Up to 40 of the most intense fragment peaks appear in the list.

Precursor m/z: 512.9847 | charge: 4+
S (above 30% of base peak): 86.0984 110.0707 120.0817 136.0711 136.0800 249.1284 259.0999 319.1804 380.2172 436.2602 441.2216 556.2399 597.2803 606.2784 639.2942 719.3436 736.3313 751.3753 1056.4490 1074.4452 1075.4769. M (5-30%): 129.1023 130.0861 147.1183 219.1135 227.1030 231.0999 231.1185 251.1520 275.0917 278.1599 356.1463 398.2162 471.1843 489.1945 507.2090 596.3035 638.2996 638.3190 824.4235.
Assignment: EEFTAFLHPEEYDYMK
Conf.: fairly high, 90%
Modifications: none | Formula: C95H129N19O30S | Theoretical neutral mass: 2047.8873 Da | Share of listed intensity explained: 43% | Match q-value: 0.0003 | Protein: Calumenin (CALU, O43852) | Precursor neutral mass: 2047.910 Da | Order not fixed by the main ion series: E1-T4, F6-H8, E10-Y12, Y14-K16
Assignments:
120.08 immonium F
86.10 immonium L/I
1074.45 y8
441.22 y3
736.33 y11(2+)
556.24 y4
1056.45 y8-H2O
110.07 immonium H
489.19 y7(2+)
231.10 a2
398.22 FLH internal
356.15 PEE internal
129.10 y1-H2O
507.21 b4
130.09 y1-NH3

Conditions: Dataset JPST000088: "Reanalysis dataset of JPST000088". Species sampled: Homo sapiens. The digestion used trypsin. The instrument used was TripleTOF 5600.